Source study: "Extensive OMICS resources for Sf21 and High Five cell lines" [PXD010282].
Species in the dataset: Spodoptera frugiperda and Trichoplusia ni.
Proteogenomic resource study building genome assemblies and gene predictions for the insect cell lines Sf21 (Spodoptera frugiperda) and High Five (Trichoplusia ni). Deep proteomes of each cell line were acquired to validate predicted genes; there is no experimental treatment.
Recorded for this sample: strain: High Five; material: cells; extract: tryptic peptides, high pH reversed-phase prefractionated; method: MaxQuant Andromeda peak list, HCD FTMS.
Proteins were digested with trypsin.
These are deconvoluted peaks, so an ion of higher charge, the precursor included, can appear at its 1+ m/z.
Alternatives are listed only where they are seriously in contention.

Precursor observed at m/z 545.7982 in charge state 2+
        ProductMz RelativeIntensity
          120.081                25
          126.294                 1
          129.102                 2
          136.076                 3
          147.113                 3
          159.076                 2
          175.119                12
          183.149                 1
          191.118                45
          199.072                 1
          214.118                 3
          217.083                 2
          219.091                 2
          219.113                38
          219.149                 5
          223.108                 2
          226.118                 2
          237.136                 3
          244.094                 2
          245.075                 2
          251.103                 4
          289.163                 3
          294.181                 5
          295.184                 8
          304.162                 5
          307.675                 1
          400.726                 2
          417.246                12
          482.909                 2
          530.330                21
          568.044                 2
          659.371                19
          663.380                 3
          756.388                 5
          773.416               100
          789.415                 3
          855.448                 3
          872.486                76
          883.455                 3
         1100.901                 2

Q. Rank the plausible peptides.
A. AFVNELLER
Confidence in the match: 99%

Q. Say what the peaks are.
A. y6 = 773.416, y7 = 872.486, a2 = 191.118, b2 = 219.113, imm F = 120.081, y4 = 530.330, y5 = 659.371, y1 = 175.119, y3 = 417.246, y6-17 = 756.388, y2 = 304.162, int. VN = 214.118, int. NE = 244.094

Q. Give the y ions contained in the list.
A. y1, y2, y3, y4, y5, y6 and y7.